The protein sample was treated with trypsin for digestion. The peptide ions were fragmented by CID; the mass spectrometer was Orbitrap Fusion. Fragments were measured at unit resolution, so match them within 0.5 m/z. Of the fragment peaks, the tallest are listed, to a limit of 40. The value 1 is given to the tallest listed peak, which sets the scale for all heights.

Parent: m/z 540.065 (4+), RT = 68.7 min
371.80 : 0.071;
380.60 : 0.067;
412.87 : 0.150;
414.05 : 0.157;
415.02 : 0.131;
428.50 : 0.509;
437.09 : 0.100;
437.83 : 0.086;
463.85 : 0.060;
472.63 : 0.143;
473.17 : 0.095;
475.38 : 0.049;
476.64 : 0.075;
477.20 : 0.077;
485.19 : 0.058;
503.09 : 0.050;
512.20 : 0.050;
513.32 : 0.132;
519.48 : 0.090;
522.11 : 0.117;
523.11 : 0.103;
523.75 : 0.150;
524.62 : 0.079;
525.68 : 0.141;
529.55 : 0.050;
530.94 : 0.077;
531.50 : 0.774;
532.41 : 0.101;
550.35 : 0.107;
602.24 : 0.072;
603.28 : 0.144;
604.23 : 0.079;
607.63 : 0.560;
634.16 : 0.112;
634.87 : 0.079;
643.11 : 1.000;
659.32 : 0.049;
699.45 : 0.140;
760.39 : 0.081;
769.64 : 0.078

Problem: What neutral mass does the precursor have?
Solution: 2156.231 Da, obtained as 4 × (m/z − 1.00728).

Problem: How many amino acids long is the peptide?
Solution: Length: 16 residues.

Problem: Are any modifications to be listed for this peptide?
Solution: Yes, report a TMT 6/10/11-plex tag on the N-terminus and a TMT 6/10/11-plex tag on K16.

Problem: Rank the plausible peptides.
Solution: [TMT6plex]-AMVAGTLANFQHPTLK[TMT6plex]
Conf.: very strong, 99%

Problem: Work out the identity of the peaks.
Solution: 412.87 [y5++], 473.17 [b8++], 513.32 [b3-H2O], 519.48 [y12+++], 531.50 [b3], 532.41 [b3 M+1], 550.35 [y7++], 602.24 [b4], 603.28 [b10++], 607.63 [y8++], 643.11 [y9++], 659.32 [b5], 699.45 [y10++], 760.39 [b6]

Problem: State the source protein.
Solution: Iron-sulfur cluster carrier protein (mrp, P0AF08), residues 15 to 30.

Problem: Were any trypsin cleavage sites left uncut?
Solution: Zero missed sites.